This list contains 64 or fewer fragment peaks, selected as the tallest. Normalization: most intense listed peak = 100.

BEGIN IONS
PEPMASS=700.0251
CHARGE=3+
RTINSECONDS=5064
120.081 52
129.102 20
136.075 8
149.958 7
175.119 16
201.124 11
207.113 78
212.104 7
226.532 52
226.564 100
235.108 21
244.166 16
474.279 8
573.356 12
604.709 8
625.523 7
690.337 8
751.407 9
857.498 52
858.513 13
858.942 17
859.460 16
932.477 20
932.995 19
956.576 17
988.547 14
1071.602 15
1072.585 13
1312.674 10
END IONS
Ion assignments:
120.08: immonium F
175.12: y1
207.11: a2
235.11: b2
474.28: y3
573.36: y4
857.50: y8
858.94: y16²⁺
932.48: y17²⁺
956.58: y9
1071.60: y10
Best candidate: SFFTDAETKDVGGGIVLWR
ID confidence: highly likely, 90%
Theoretical neutral mass: 2097.0531 Da; Mass error: +0.2 ppm; Matched intensity: 48%; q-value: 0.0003; Residues whose order the peaks leave open: S1-F2, T4-K9, G12-I15, L17-W18

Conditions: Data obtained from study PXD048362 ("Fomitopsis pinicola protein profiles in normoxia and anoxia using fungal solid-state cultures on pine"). This sample is of Fomitopsis pinicola origin. Enzyme used for proteolysis: trypsin. Measurements were performed with Orbitrap Exploris 480 as the instrument.